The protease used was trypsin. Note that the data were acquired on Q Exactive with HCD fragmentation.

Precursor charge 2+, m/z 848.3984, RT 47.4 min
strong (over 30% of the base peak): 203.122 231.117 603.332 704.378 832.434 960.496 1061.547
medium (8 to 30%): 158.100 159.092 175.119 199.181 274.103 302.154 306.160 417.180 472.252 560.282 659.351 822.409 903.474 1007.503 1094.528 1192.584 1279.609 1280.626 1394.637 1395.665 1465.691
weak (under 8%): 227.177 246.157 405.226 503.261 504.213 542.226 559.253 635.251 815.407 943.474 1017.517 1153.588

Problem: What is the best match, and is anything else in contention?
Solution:
1. MVADSMTGAQTPTVMR [0.99]

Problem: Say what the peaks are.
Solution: 175.119 y1, 203.122 a2, 231.117 b2, 274.103 internal ADS, 302.154 b3, 306.160 y2, 405.226 y3, 417.180 b4, 504.213 b5, 603.332 y5, 635.251 b6, 704.378 y6, 815.407 y7-NH3, 832.434 y7, 903.474 y8, 943.474 y9-NH3, 960.496 y9, 1061.547 y10, 1192.584 y11, 1279.609 y12, 1394.637 y13, 1465.691 y14